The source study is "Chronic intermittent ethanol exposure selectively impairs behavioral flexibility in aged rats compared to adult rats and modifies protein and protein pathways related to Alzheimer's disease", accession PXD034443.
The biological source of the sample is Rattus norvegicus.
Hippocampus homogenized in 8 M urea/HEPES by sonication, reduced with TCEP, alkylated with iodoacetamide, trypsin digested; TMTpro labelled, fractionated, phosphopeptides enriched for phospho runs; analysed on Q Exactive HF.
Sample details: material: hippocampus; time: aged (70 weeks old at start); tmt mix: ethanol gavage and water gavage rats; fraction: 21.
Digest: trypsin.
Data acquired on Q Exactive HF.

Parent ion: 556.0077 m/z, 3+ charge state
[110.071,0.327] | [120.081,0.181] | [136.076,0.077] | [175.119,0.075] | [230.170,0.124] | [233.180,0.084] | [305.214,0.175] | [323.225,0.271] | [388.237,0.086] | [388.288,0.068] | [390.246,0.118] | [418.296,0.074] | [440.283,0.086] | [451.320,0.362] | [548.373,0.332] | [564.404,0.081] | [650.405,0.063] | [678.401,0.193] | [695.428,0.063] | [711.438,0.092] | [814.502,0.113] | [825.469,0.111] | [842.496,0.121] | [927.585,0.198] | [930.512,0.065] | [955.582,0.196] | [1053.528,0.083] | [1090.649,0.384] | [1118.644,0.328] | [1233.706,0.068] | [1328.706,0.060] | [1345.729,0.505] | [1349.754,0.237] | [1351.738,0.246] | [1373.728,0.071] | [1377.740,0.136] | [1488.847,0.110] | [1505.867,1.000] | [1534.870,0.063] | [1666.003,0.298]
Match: (tmtpro)-RPHFLYPK(tmtpro) - secure, 99%
PTMs: a TMTpro tag on the N-terminus and a TMTpro tag on K8 | Mass error: +0.1 ppm | Share of listed intensity explained: 48% | Bonds covered: 5 of 7 | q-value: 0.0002 | Species: Rattus norvegicus | Stretches of unproven order: R1-H3
Annotation: 110.071 imm. H, 120.081 imm. F, 136.076 imm. Y, 305.214 intact tag, 451.320 y1+, 548.373 y2+, 678.401 b3-NH3+, 695.428 b3+, 711.438 y3+, 814.502 a4+, 825.469 b4-NH3+, 842.496 b4+, 927.585 a5+, 955.582 b5+, 1090.649 a6+, 1118.644 b6+, 1666.003 precursor+